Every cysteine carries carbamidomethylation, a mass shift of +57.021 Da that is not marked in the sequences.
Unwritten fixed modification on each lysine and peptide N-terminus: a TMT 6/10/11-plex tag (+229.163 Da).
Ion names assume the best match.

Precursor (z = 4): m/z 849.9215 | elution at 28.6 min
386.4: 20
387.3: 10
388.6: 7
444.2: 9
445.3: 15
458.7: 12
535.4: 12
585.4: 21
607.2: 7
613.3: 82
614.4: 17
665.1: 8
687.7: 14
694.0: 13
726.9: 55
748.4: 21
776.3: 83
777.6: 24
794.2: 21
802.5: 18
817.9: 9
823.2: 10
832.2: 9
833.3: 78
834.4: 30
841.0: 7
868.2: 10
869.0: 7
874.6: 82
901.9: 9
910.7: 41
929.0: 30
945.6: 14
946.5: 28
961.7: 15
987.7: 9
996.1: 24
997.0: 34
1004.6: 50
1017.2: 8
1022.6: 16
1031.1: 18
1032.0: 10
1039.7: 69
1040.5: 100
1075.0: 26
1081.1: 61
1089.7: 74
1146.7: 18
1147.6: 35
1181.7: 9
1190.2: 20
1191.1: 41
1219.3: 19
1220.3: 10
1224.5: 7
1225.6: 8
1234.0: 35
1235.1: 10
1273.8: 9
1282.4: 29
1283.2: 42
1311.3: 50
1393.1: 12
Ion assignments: y3+ at 386.4; y11++ at 802.5; y13++ at 910.7; y16++ at 1040.5; y16+++ at 694.0; y17++ at 1089.7; y17+++ at 726.9; y18++ at 1147.6; y19++ at 1191.1; y19+++ at 794.2; y20++ at 1234.0; y20+++ at 823.2; y21++ at 1282.4; y22++ at 1311.3; y22+++ at 874.6; y23++ at 1393.1; y23+++ at 929.0; b3+ at 445.3; b5+ at 613.3; b6+ at 776.3; b6++ at 388.6; b24+++ at 961.7; b25+++ at 1004.6; b27+++ at 1075.0; y19-H2O++ at 1181.7; a6+ at 748.4; b7+ or b16++ at 833.3; b5+ iso1 at 614.4
Rank 1: TGGPAYGPSSDVSTASETESEKREEPNR
ID confidence: 0.99
Modifications: only the fixed ones; Mass error: +2.5 ppm; Matched intensity: 63%; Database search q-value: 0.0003; Protein: RNA-binding protein FXR2 (FXR2, P51116); Protein positions: 438-465; Measured neutral mass: 3395.657 Da

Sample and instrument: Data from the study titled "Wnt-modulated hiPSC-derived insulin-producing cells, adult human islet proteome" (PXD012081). Origin (species): Homo sapiens. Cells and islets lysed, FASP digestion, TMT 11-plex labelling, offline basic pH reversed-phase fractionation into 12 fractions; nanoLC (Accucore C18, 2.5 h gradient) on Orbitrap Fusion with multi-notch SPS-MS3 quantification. The sample: run type: fraction series; material: hiPSC-derived pancreatic endocrine cells and adult pancreatic islets (mixed in TMT pool); extract: basic pH reversed-phase peptide fraction. The enzyme used for digestion was trypsin. The fragmentation method was CID, and the measurements were made on Orbitrap Fusion. Fragment tolerance: 0.5 m/z.